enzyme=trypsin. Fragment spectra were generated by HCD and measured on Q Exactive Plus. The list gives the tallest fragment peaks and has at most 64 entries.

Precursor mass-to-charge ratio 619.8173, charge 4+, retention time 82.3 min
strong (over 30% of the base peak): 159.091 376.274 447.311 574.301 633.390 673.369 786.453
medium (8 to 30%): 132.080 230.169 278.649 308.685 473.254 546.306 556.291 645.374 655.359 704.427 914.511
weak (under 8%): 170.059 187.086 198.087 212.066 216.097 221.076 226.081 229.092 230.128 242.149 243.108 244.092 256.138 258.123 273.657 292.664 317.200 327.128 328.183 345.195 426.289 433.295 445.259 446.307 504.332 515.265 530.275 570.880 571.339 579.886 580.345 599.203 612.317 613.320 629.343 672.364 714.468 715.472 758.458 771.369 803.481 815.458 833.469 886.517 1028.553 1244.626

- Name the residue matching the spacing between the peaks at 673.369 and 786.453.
  The spacing comes out at 113.084. That corresponds to leucine or isoleucine (L/I), residue mass 113.084.

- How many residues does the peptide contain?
  Residue count: 18.

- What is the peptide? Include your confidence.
  (tmt)-DQTVIQNTDGNNNEAWAK(tmt) [0.99]

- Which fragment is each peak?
    159.091 imm. W
  198.087 internal NT-H2O
  216.097 internal NT
  226.081 internal NE-H2O
  229.092 internal NN
  230.128 internal AW-CO
  230.169 tag ion
  242.149 internal IQ
  243.108 internal QN
  244.092 internal NE
  258.123 internal AW
  308.685 y3-NH3++
  317.200 y3++
  345.195 b1+
  376.274 y1+
  445.259 a2+
  447.311 y2+
  473.254 b2+
  546.306 a3+
  556.291 b3-H2O+
  574.301 b3+
  633.390 y3+
  645.374 a4+
  655.359 b4-H2O+
  673.369 b4+
  704.427 y4+
  758.458 a5+
  786.453 b5+
  815.458 y5-H2O+
  833.469 y5+
  886.517 a6+
  914.511 b6+
  1028.553 b7+
  1244.626 b9+

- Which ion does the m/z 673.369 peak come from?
  It is b4+ at m/z 673.369: the first 4 residues (DQTV), charge 1+.